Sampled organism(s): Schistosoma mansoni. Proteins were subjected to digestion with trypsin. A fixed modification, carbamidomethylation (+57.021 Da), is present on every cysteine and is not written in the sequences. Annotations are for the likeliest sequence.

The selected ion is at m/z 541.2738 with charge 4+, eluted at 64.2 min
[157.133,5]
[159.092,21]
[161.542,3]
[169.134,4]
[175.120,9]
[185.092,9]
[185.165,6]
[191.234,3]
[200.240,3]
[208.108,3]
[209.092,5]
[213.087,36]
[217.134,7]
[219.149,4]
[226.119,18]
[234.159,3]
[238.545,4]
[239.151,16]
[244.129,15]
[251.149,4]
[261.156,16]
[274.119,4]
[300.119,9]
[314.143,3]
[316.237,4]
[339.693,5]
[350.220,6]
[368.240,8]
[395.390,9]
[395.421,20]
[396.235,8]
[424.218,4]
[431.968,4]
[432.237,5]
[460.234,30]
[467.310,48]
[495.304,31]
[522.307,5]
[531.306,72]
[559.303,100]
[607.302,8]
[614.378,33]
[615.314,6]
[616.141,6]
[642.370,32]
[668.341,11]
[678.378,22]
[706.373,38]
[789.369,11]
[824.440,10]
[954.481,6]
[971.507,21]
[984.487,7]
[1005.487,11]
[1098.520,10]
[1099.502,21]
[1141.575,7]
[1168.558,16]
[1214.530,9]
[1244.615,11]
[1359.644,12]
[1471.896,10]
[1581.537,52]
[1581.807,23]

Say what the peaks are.
immonium W 159.09
b_2-NH3 239.15
y_2-NH3 244.13
y_2 261.16
internal PDS 300.12
b_4-CH4SO 396.24
y_3 424.22
a_4 432.24
b_4 460.23
b_5-CH4SO 495.30
a_5 531.31
b_5 559.30
b_6-CH4SO 642.37
y_5 668.34
a_6 678.38
b_6 706.37
internal PDSWFR 789.37
y_6 824.44
y_7-NH3 954.48
y_7 971.51
b_9 1005.49
y_9 1244.62
y_10 1359.64

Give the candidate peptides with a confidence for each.
VRM[+15.9949]GVFPDSWFRPFYNK
Probability: 0.99
Next best: nothing close

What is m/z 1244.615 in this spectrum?
At m/z 1244.615: y_9, corresponding to the last 9 residues (SWFRPFYNK), charge 1+.